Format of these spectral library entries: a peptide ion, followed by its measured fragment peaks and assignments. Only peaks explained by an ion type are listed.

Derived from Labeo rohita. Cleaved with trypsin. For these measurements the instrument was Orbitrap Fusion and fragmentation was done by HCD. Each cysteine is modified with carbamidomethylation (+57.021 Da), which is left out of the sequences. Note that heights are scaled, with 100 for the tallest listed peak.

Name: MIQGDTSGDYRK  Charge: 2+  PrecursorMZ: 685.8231
<peaks>
[101.070,12] <immonium Q>,
[129.102,17] <y1-18>,
[217.135,100] <a2>,
[245.129,16] <b2>,
[466.274,30] <y3>,
[554.750,14] <y10-18^2>,
[555.246,44] <y10-17^2>,
[563.754,27] <y10^2>,
[725.352,19] <y6>,
[826.395,22] <y7>,
[941.426,16] <y8>,
[998.443,75] <y9>,
[1109.484,17] <y10-17>,
[1126.499,52] <y10>,
[1239.572,16] <y11>
</peaks>
Assignment confidence: near certain

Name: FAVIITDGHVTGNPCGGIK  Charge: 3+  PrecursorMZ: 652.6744
<peaks>
[120.080,92] <immonium F>,
[129.101,55] <y1-18>,
[143.117,50] <int. AV-28>,
[147.112,29] <y1>,
[171.111,33] <int. AV>,
[173.127,19] <int. VT-28>,
[191.117,57] <a2>,
[201.122,30] <int. VT>,
[215.138,20] <int. IT>,
[219.111,100] <b2>,
[318.179,45] <b3>,
[656.304,27] <y13^2>,
[706.828,56] <y14^2>,
[763.369,59] <y15^2>,
[802.383,28] <y8>,
[819.912,30] <y16^2>,
[820.411,37] <y16^2+i>,
[903.431,49] <y9>,
[1002.495,28] <y10>
</peaks>
Assignment confidence: near certain

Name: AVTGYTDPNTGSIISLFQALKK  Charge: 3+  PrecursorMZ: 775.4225
<peaks>
[120.080,12] <immonium F>,
[129.101,17] <y1-18>,
[136.074,45] <immonium Y>,
[143.117,75] <a2>,
[147.112,13] <y1>,
[171.111,36] <b2>,
[212.101,13] <int. PN>,
[272.159,11] <b3>,
[275.206,14] <y2>,
[311.169,11] <b4-18>,
[322.137,15] <int. TGY>,
[734.450,16] <y6>,
[799.962,11] <y15-18^2>,
[800.454,19] <y15-17^2>,
[808.965,76] <y15^2>,
[809.467,100] <y15^2+i>,
[866.480,20] <y16^2>,
[916.998,21] <y17^2>,
[917.502,32] <y17^2+i>,
[934.564,41] <y8>,
[1027.038,15] <y19^2>,
[1047.646,32] <y9>,
[1077.565,14] <y20^2>,
[1078.069,22] <y20^2+i>,
[1304.773,16] <y12>,
[1405.821,10] <y13>
</peaks>
Assignment confidence: near certain

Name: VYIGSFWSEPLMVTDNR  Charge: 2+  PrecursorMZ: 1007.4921
<peaks>
[120.080,16] <immonium F>,
[136.074,24] <immonium Y>,
[159.090,11] <immonium W>,
[175.117,10] <y1>,
[235.142,46] <a2>,
[263.137,53] <b2>,
[274.117,8] <int. WS>,
[277.152,7] <int. YI>,
[289.160,43] <y2>,
[376.218,7] <b3>,
[404.187,9] <y3>,
[502.263,7] <b5-18>,
[505.233,25] <y4>,
[604.301,14] <y5>,
[735.341,12] <y6>,
[940.443,6] <b8>,
[945.476,100] <y8>,
[1074.517,24] <y9>,
[1161.548,72] <y10>,
[1347.625,53] <y11>,
[1348.625,56] <y11+i>,
[1494.694,18] <y12>,
[1495.691,18] <y12+i>,
[1581.718,8] <y13>,
[1582.718,12] <y13+i>,
[1638.742,19] <y14>,
[1639.750,22] <y14+i>
</peaks>
Assignment confidence: near certain